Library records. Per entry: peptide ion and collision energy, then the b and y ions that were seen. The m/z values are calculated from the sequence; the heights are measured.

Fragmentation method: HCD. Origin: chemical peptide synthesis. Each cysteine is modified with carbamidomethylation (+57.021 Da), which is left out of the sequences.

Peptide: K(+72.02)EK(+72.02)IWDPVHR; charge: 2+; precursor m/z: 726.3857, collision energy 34
175.119 199 = y1; 312.178 66 = y2; 330.166 178 = b2; 405.206 8 = y6(2+); 411.246 7 = y3
508.299 999 = y4; 530.282 445 = b3; 561.806 18 = y8(2+); 623.326 109 = y5; 643.366 48 = b4
809.405 346 = y6; 922.489 229 = y7; 944.472 13 = b6; 1122.605 185 = y8; 1251.648 93 = y9
1277.652 8 = b9

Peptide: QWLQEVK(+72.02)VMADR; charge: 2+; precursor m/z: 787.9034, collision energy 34
175.119 699 = y1; 290.146 89 = y2; 315.145 289 = b2; 361.183 173 = y3; 428.229 234 = b3
492.223 419 = y4; 556.288 44 = b4; 591.292 355 = y5; 791.408 638 = y6; 890.476 637 = y7
1019.519 894 = y8; 1147.578 856 = y9; 1260.662 999 = y10

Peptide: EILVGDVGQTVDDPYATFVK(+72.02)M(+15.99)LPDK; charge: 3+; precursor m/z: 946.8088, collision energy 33
147.113 122 = y1; 243.134 832 = b2; 262.140 182 = y2; 356.218 612 = b3; 359.193 999 = y3
455.286 180 = b4; 459.752 60 = y7(2+); 472.277 309 = y4; 512.308 34 = b5; 533.286 61 = y8(2+)
583.810 31 = y9(2+); 619.312 358 = y5; 627.335 188 = b6; 726.403 190 = b7; 749.387 45 = y12(2+)
783.425 38 = b8; 819.428 607 = y6; 911.483 79 = b9; 918.496 537 = y7; 1012.531 91 = b10
1065.565 361 = y8; 1111.599 34 = b11; 1166.613 504 = y9; 1226.626 25 = b12; 1237.650 324 = y10
1341.653 141 = b13; 1400.713 105 = y11; 1497.766 182 = y12; 1612.793 58 = y13; 1727.820 79 = y14
1826.888 25 = y15

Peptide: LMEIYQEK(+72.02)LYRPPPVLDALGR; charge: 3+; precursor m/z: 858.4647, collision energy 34
175.119 999 = y1; 245.132 479 = b2; 374.174 470 = b3; 416.262 367 = y4; 644.373 104 = y6
677.385 150 = y12(2+); 770.397 216 = b11(2+); 833.986 125 = y14(2+); 898.507 224 = y15(2+); 962.536 315 = y16(2+)
1034.599 388 = y10; 1044.068 596 = y17(2+); 1100.610 542 = y18(2+); 1165.131 235 = y19(2+)